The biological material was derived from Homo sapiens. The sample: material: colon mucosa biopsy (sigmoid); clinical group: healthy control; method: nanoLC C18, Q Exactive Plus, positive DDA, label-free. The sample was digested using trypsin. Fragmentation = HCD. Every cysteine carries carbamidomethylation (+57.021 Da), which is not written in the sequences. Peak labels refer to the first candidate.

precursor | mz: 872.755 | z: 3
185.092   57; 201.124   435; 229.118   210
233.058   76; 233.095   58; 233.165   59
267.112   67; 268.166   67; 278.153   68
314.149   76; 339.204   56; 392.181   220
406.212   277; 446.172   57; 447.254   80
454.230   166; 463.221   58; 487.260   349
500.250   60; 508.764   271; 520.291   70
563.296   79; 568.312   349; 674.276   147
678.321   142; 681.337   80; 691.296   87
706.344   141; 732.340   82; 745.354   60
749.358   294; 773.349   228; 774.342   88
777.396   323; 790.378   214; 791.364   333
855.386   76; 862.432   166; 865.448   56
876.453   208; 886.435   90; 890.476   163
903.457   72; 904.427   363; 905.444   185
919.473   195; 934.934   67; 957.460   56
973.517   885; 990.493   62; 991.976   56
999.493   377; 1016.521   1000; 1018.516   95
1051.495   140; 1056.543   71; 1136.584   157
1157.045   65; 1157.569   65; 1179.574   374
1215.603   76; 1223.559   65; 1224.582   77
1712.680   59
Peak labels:
  563.296 y4
  678.321 y5 +D
  749.358 y6 +A
  862.432 y7 +I
  919.473 y8 +G
  1016.521 y9 +P
  508.764 y9++
  1179.574 y10 +Y
  706.344 y12++ +TM
  229.118 b2 +DL
  392.181 b3 +Y
  463.221 b4 +A
  691.296 b6 +NN
  790.378 b7 +V
  903.457 b8 +L
  990.493 b9 +S
  732.340 y6-NH3
  999.493 y9-NH3
  500.250 y9-NH3++
  905.444 y17-NH3++
  674.276 b6-NH3
  773.349 b7-NH3
  886.435 b8-NH3
  201.124 a2
  233.095 internal TM
  268.166 internal PGI
  339.204 internal PGIA
  454.230 internal PGIAD
Peptide candidates:
* DLYANNVLSGGTTMYPGIADRMQ(deam)K - 0.55
* DLYANNVLSGGTTMYPGIADR(cit)MQK - 0.45
Same sequence; the site is what is uncertain.